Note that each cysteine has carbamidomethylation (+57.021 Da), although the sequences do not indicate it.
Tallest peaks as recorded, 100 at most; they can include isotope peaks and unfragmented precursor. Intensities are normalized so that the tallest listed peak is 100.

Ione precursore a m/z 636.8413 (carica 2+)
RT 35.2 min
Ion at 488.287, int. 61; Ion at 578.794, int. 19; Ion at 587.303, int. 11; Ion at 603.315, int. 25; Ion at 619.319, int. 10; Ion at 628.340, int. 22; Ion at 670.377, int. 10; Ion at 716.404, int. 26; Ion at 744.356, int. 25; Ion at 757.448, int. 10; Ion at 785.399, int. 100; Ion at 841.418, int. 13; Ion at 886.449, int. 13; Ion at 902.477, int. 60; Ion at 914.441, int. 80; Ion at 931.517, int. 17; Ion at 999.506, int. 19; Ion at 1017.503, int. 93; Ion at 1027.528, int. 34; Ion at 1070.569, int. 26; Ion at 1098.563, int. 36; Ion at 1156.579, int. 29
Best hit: VRDWIDEIAR
How sure: high
Modified residues: none; Monoisotopic mass: 1271.6622 Da; Cleavages seen: 9 of 9; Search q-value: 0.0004; Measured neutral mass: 1271.668 Da
Peak annotations: y_4+ at 488.287 | y_9-NH3++ at 578.794 | y_9++ at 587.303 | y_5+ at 603.315 | prec-NH3++ at 628.340 | b_5+ at 670.377 | y_6+ at 716.404 | b_6+ at 785.399 | a_7+ at 886.449 | y_7+ at 902.477 | b_7+ at 914.441 | y_8-H2O+ at 999.506 | y_8+ at 1017.503 | b_8+ at 1027.528 | a_9+ at 1070.569 | b_9+ at 1098.563 | y_9-NH3+ at 1156.579

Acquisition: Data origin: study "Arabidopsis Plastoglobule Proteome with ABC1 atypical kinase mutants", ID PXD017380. Material from Arabidopsis thaliana was analysed. Recorded for this sample: strain: Col-0; time: 2.5 weeks growth; medium: soil, 16 hour photoperiod. The protease here was trypsin. Recorded on Q Exactive.